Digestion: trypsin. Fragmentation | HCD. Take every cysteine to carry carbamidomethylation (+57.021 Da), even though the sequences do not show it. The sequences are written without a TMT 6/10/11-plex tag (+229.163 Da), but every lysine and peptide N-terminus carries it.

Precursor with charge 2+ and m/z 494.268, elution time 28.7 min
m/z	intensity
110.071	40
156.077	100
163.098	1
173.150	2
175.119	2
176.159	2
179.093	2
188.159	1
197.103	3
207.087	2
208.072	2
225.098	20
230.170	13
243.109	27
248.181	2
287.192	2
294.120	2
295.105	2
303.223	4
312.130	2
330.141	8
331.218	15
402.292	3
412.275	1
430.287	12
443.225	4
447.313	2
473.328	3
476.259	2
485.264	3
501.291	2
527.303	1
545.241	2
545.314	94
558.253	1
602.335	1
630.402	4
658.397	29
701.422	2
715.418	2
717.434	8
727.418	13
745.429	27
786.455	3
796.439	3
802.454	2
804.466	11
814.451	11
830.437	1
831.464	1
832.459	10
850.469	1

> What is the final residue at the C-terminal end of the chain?
H, that is, histidine.

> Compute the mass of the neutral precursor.
First m/z − 1.00728, then × 2: 986.521 Da.

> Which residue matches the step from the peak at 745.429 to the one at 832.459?
The gap amounts to 87.030; the matching residue is serine (S) at residue mass 87.032.

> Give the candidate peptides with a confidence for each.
{"TVDLSSH": "95%", "TVDISSH": "5%"}

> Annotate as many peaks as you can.
110.07 is imm H, 156.08 is y1, 225.10 is y2-H2O, 230.17 is whole tag, 243.11 is y2, 303.22 is a1, 312.13 is y3-H2O, 330.14 is y3, 331.22 is b1, 402.29 is a2, 412.28 is b2-H2O, 430.29 is b2, 443.23 is y4, 485.26 is precursor-H2O++, 527.30 is b3-H2O, 545.31 is b3, 558.25 is y5, 630.40 is a4, 658.40 is b4, 717.43 is a5, 727.42 is b5-H2O, 745.43 is b5, 804.47 is a6, 814.45 is b6-H2O, 832.46 is b6

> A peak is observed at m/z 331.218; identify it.
The peak at m/z 331.218 comes from b1, that is, the first residue (T), charge 1+.

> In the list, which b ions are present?
b1, b2, b3, b4, b5 and b6.